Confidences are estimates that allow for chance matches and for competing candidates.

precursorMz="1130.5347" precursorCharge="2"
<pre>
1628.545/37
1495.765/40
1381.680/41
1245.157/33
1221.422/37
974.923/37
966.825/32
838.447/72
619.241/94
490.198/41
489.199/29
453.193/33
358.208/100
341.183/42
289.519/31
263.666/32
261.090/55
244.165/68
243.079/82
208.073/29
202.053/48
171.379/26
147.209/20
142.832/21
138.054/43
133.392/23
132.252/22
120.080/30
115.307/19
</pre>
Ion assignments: 120.080 (Imm-F), 243.079 (b2-H2O), 244.165 (y2), 261.090 (b2), 341.183 (y3-NH3), 358.208 (y3), 490.198 (b4), 619.241 (b5), 838.447 (y7), 1381.680 (y11)
Proposed peptide: (ac)-AM(ox)TQEFIDEWLGYFINPK (confidence 40%)

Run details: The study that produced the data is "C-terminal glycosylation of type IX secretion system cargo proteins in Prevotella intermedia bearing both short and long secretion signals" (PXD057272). Taxonomy: Prevotella intermedia ATCC 25611 = DSM 20706. The sample: strain: ATCC 25611; medium: brain-heart infusion and tryptic soy broth with hemin, vitamin K and cysteine; time: 24 h growth. Cleaved with trypsin. Acquisition was done on Orbitrap Fusion Lumos.